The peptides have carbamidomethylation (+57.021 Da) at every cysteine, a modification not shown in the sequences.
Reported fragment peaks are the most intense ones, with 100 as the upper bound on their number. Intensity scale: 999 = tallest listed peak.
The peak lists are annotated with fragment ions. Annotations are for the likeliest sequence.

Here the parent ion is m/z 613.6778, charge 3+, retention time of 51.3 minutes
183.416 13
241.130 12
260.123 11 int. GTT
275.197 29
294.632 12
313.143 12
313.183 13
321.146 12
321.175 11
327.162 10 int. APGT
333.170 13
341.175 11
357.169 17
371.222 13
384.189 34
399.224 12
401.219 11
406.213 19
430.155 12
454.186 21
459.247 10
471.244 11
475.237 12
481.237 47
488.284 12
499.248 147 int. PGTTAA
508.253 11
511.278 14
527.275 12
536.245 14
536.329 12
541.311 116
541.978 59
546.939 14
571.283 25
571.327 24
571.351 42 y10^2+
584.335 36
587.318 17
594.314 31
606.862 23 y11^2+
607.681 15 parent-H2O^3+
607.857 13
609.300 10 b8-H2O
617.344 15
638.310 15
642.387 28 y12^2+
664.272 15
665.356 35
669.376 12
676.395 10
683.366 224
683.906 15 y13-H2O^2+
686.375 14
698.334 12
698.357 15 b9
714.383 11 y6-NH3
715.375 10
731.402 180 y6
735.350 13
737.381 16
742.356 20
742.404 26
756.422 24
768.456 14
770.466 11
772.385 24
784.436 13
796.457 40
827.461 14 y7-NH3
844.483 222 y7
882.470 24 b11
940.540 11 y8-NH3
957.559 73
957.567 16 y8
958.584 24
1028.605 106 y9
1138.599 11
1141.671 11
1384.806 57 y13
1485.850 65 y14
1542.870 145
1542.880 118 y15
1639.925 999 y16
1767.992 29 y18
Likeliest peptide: AGAPGTTAALALLNDQVKK (0.99)
Precursor error: -7.9 ppm; Share of listed intensity explained: 58%; Bond coverage: 12 of 18; Order not shown by the fragments: G2-A3, N14-K19

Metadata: Enzyme: trypsin.